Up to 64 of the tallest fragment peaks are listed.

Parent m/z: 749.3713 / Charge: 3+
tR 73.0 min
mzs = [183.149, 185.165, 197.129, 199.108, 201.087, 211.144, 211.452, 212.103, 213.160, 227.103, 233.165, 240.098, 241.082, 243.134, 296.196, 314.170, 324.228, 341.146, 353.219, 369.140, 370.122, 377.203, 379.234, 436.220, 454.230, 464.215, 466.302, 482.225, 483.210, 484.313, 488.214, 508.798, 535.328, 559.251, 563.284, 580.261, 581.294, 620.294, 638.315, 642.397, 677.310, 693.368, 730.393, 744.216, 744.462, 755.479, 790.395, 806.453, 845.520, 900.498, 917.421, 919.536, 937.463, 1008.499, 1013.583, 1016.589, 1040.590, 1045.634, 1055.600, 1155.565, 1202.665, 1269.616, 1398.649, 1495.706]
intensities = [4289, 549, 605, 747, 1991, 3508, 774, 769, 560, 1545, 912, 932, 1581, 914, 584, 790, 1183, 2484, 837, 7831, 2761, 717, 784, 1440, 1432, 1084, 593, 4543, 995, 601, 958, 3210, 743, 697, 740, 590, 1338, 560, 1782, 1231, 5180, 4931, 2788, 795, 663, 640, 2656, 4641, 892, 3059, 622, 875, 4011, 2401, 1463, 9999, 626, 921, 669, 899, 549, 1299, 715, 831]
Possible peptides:
1. (pyro)-QGAELVGLPENFAFLGNETEK [near certain, 99%]
PTMs: cyclisation to pyroglutamate on the N-terminus
Molecular formula: C101H152N24O34
Calculated mass: 2245.0903 Da
Mass error: +0.8 ppm
Matched intensity: 40%
Cleavages seen: 15 of 20
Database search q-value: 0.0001
Protein: Deaminated glutathione amidase (sll0601, P55175)
Position in protein: 34-54
Order taken from the database: Q1-A3, N17-E18, T19-K21
What each peak is: 377.20: y3 +TEK, 620.29: y5 +NE, 677.31: y6 +G, 790.40: y7 +L, 937.46: y8 +F, 1008.50: y9 +A, 1155.57: y10 +F, 1269.62: y11 +N, 1398.65: y12 +E, 1495.71: y13 +P, 240.10: b3 +(pyro)-QGA, 369.14: b4 +E, 482.23: b5 +L, 581.29: b6 +V, 638.32: b7 +G, 464.22: b5-H2O, 563.28: b6-H2O, 212.10: a3, 341.15: a4, 454.23: a5, 314.17: int AEL, 488.21: int PENF, 559.25: int PENFA
Probably co-isolated: LGLSLLGIPVLDRM, 2+, precursor 748.95. Ions: 484.31: b5, 730.39: y6, 900.50: y8, 1013.58: y9

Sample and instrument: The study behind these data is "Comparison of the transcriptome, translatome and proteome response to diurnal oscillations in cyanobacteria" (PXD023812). Sample species: Synechocystis sp. PCC 6803 substr. GT-I. Sample conditions: strain: PCC 6803 substrain GT-I; material: cells; medium: BG-11; setting: turbidostat photobioreactor, artificial day-night light regime, 7% CO2. The peptides come from proteins digested with trypsin. The fragmentation method was HCD, and the measurements were made on Q Exactive HF.